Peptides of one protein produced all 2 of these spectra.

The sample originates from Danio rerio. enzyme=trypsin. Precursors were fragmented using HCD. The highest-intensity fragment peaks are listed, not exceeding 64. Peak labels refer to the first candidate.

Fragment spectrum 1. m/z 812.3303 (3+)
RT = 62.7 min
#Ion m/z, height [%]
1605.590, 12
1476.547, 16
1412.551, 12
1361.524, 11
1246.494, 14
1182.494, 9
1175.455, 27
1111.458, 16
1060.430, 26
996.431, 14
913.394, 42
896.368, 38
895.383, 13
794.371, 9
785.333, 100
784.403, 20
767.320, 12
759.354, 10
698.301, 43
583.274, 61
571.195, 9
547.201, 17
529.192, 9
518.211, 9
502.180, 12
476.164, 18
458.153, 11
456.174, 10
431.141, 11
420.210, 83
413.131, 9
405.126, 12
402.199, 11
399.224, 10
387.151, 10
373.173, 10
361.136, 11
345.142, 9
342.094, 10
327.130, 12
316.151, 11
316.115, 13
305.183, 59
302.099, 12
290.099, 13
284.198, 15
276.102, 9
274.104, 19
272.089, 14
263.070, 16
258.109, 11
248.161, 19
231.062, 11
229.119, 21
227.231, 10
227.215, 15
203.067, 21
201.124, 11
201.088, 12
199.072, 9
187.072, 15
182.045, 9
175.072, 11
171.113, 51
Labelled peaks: y2 +TK at 248.161, y3 +G at 305.183, y4 +N(+0.98) at 420.210, y5 +Y at 583.274, y6 +D at 698.301, y7 +S at 785.333, y8 +Q at 913.394, y9 +M(+15.99) at 1060.430, y10 +D at 1175.455, y11 +A at 1246.494, y12 +D at 1361.524, y13 +D at 1476.547, y14 +E at 1605.590, b2 +GI at 171.113, b3 +I at 284.198, b4 +D at 399.224, b8 at 759.354, y4-H2O at 402.199, y7-H2O at 767.320, y8-H2O at 895.383, y8-NH3 at 896.368, y9-CH4SO at 996.431, y10-CH4SO at 1111.458, y11-CH4SO at 1182.494, y13-CH4SO at 1412.551, int(SS) at 175.072, int(DA) at 187.072, int(AE) at 201.088, int(ID-CO) at 201.124, int(DS) at 203.067, int(ID) at 229.119, int(DD) at 231.062, int(DAA) at 258.109, int(DM(+15.99)) at 263.070, int(DSS-H2O) at 272.089, int(SDA) at 274.104, int(M(+15.99)Q) at 276.102, int(DSS) at 290.099, int(DDA) at 302.099, int(AED) at 316.115, int(IDS) at 316.151, int(SDAA) at 345.142, int(SSDA) at 361.136, int(DAAE) at 387.151, int(DSSD) at 405.126, int(AEDD) at 431.141
ID: GIIDSSDAAEDDADM(+15.99)QSDYN(+0.98)GTK
Match confidence: confident

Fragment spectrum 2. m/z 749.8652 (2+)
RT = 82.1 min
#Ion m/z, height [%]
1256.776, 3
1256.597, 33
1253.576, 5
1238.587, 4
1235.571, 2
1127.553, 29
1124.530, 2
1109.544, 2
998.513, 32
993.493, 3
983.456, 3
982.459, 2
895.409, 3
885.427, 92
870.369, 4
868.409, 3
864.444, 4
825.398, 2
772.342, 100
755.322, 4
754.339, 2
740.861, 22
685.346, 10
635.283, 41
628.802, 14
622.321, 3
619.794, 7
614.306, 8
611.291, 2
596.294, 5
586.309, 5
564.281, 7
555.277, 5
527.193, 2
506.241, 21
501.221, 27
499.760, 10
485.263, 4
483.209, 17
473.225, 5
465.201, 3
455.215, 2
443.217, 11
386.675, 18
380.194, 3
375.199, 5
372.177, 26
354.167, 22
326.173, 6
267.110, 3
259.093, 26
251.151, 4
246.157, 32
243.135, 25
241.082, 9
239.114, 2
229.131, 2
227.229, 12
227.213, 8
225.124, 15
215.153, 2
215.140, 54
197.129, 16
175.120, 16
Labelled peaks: y1 +R at 175.120, y2 +A at 246.157, y3 +E at 375.199, y4 +M at 506.241, y5 +E at 635.283, y6 +H at 772.342, y6++ at 386.675, y7 +L at 885.427, y7++ at 443.217, y8 +I at 998.513, y8++ at 499.760, y9 +E at 1127.553, y9++ at 564.281, y10 +E at 1256.597, y10++ at 628.802, y11++ +L at 685.346, b2 +EL at 243.135, b3 +E at 372.177, b4 +E at 501.221, b5 +I at 614.306, b7 +LH at 864.444, b8 +E at 993.493, b9 +M at 1124.530, b10 +E at 1253.576, y2-NH3 at 229.131, y6-H2O at 754.339, y6-NH3 at 755.322, y7-NH3 at 868.409, y9-H2O at 1109.544, y9-H2O++ at 555.277, y10-H2O at 1238.587, y10-H2O++ at 619.794, b2-H2O at 225.124, b3-H2O at 354.167, b4-H2O at 483.209, b5-H2O at 596.294, b10-H2O at 1235.571, a2 at 215.140, a4 at 473.225, a5 at 586.309, prec-H2O++ at 740.861, int(HE-CO) at 239.114, int(EE-H2O) at 241.082, int(LH) at 251.151, int(EE) at 259.093, int(HE) at 267.110, int(LHE) at 380.194, int(LEEI) at 485.263, int(HEME) at 527.193
ID: ELEEILHEMEAR
Match confidence: confident

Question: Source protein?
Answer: Myosin-11a isoform X1 (myh11a, A0A8M9QFE6).